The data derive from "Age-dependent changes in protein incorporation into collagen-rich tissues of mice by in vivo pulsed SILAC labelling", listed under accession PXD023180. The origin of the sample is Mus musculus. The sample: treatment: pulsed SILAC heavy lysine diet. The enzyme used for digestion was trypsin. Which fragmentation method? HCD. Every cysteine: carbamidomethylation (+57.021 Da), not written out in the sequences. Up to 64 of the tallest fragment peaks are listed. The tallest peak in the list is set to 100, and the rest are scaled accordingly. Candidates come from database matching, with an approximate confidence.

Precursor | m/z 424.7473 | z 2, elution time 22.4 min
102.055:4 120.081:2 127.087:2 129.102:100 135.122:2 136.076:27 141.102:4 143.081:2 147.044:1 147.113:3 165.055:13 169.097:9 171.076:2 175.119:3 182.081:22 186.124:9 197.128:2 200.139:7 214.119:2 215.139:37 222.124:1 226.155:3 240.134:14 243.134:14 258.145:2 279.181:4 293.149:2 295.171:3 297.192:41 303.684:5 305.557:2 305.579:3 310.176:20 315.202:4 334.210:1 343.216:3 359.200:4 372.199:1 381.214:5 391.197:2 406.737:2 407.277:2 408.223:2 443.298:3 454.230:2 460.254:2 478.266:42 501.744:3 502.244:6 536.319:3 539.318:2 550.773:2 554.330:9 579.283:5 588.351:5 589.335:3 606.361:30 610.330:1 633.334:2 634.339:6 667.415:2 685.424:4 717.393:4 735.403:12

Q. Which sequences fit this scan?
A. LEKPAKY
Conf.: very high

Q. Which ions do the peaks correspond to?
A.
102.055	immonium E
136.076	immonium Y
141.102	internal PA-CO
169.097	internal PA
182.081	y1
200.139	internal AK
215.139	a2
226.155	internal KP
240.134	internal EK-H2O
243.134	b2
258.145	internal EK
293.149	y2-NH3
295.171	y5-NH3^2
297.192	internal KPA
303.684	y5^2
310.176	y2
334.210	b6^2
359.200	y6-H2O^2
381.214	y3
460.254	y4-H2O
478.266	y4
539.318	b5
589.335	y5-NH3
606.361	y5
667.415	b6
717.393	y6-H2O
735.403	y6